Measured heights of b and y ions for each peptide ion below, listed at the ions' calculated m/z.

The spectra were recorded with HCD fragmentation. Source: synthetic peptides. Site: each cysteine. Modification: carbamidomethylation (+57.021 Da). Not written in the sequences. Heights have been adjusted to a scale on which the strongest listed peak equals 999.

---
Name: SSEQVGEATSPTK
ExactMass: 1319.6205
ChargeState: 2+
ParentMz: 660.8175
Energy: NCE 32
mz_values: [147.113,175.071,304.114,345.213,432.173,432.245,531.241,533.293,604.330,733.373,790.394,889.463,1017.521]
intensity_values: [82,63,85,234,303,118,54,78,176,130,999,366,121]
ion: ["y1+","b2+","b3+","y3+","b4+","y4+","b5+","y5+","y6+","y7+","y8+","y9+","y10+"]

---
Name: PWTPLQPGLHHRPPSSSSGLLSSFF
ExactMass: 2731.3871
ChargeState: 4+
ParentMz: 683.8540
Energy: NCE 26
mz_values: [166.086,284.139,313.155,385.187,400.187,487.219,564.303,595.324,600.303,619.320,638.327,674.010,710.883,711.704,749.399,778.410,807.421,894.968,1010.511,1067.053,1123.595,1210.627]
intensity_values: [482,307,345,239,34,38,22,24,25,18,32,182,39,999,350,166,138,35,95,146,44,45]
ion: ["y1+","b2+","y2+","b3+","y3+","y4+","b10++","b5+","y5+","y17+++","y18+++","b19+++","b12++","b20+++","b21+++","b22+++","b23+++","b16++","b19++","b20++","b21++","b23++"]

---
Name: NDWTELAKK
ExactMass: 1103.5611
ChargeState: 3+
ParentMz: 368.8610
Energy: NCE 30
mz_values: [147.113,230.077,230.168,275.208,294.689,345.213,346.245,416.156,438.253,459.329,588.372,689.419]
intensity_values: [563,196,90,366,38,999,592,36,81,915,357,570]
ion: ["y1+","b2+","y4++","y2+","y5++","y6++","y3+","b3+","y7++","y4+","y5+","y6+"]

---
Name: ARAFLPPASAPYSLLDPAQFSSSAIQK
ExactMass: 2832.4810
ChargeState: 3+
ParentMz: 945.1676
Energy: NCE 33
mz_values: [147.113,275.171,328.698,377.224,388.255,446.251,456.259,459.293,540.303,546.325,559.335,582.306,633.357,665.351,720.389,721.893,778.435,824.478,867.457,911.510,982.547,995.516,1057.557,1066.553,1089.557,1138.084,1163.605,1242.663,1278.632,1280.166,1329.695,1391.717,1670.890]
intensity_values: [234,196,129,68,130,116,136,137,64,92,811,123,183,150,258,125,84,227,417,216,999,172,60,141,68,129,653,89,250,60,109,142,212]
ion: ["y1+","y2+","b6++","b7++","y3+","b4+","b9++","y4+","b11++","y5+","b5+","y11++","y6+","b13++","y7+","b14++","b15++","b8+","y8+","b9+","b10+","y9+","b20++","y10+","y21++","y22++","y11+","b12+","y12+","b25++","b13+","y13+","b16+"]

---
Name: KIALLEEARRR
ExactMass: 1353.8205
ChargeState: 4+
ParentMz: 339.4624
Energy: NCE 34
mz_values: [175.119,186.791,229.805,242.186,279.683,310.514,313.223,331.220,344.204,399.242,408.725,426.307,465.267,512.811,521.809,557.328]
intensity_values: [999,76,40,37,185,65,133,20,243,39,560,111,491,62,228,336]
ion: ["y1+","y4+++","y5+++","b2+","y4++","y7+++","b3+","y2+","y5++","b7++","y6++","b4+","y7++","b9++","y8++","y9++"]

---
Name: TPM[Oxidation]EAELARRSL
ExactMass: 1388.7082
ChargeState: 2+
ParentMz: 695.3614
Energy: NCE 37
mz_values: [132.102,199.108,219.134,358.232,375.235,458.272,475.186,522.793,602.373,629.814,644.838,715.457,844.500,915.537,1044.580]
intensity_values: [92,486,228,224,319,999,100,409,215,224,185,362,122,307,222]
ion: ["y1+","b2+","y2+","y6++","y3+","y8++","b4+","y9++","y5+","b11++","y11++","y6+","y7+","y8+","y9+"]

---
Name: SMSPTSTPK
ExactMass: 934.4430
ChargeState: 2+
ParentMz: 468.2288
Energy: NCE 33
mz_values: [147.113,219.080,244.166,306.112,315.676,345.213,359.193,432.245,533.293,630.346,717.378]
intensity_values: [210,484,417,106,305,84,77,105,215,654,999]
ion: ["y1+","b2+","y2+","b3+","y6++","y3+","y7++","y4+","y5+","y6+","y7+"]

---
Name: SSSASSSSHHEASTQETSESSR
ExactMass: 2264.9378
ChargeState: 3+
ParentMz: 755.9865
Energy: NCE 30
mz_values: [175.071,333.140,349.183,542.718,565.258,578.237,666.305,724.816,736.306,795.348,800.827,836.862,851.351,880.378,923.406,923.894,959.388,967.410,1002.928,1024.454,1046.420,1046.444,1111.486,1182.523,1311.566]
intensity_values: [301,63,155,187,245,153,348,151,169,397,157,153,87,170,251,497,140,999,639,90,694,694,172,151,112]
ion: ["b2+","b4+","y3+","b11++","y5+","b12++","y6+","y13++","b15++","y7+","b16++","y15++","b17++","y16++","y8+","y17++","b19++","y18++","y19++","y9+","b21++","y20++","y10+","y11+","y12+"]